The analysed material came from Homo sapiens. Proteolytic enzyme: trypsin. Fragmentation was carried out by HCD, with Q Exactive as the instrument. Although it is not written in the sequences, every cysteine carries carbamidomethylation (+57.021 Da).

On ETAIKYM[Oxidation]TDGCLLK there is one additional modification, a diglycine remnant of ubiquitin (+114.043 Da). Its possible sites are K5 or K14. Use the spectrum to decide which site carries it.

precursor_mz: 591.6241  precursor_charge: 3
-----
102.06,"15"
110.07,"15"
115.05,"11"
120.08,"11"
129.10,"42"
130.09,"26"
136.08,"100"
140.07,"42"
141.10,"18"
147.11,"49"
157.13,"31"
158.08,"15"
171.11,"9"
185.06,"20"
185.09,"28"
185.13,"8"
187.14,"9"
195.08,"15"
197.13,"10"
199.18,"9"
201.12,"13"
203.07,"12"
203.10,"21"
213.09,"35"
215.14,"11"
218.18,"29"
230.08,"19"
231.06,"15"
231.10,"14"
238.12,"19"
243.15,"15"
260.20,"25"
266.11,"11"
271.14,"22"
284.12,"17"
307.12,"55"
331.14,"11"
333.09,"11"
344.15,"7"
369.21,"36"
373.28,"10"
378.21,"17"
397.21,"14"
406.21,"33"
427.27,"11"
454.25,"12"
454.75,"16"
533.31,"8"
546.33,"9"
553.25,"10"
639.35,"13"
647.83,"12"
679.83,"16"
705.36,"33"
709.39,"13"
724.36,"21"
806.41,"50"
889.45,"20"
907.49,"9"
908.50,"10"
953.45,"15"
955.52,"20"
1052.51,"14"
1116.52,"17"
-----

A fit to y1 at 147.11, y6 at 705.36 and y7 at 806.41 is obtained with K5 and not with K14. The modification lies on K5, hence ETAIK[GG]YM[Oxidation]TDGCLLK.

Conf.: 99%
Annotation: 136.08 = imm(Y) | 806.41 = y7 | 147.11 = y1 | 129.10 = y1-H2O | 213.09 = b2-H2O | 705.36 = y6 | 130.09 = y1-NH3 | 260.20 = y2 | 203.10 = a2 | 889.45 = y8-CH4SO | 284.12 = b3-H2O | 1116.52 = y9 | 679.83 = y10²⁺ | 953.45 = y8 | 102.06 = a1 | 1052.51 = y9-CH4SO | 397.21 = b4-H2O | 231.10 = b2 | 639.35 = b5-H2O | 647.83 = y10-CH4SO²⁺ | 331.14 = internal-GCL | 333.09 = internal-DGC | 427.27 = internal-AIK[GG] | 553.25 = internal-K[GG]YM[Oxidation] | 373.28 = y3 | 187.14 = y3²⁺ | 533.31 = y4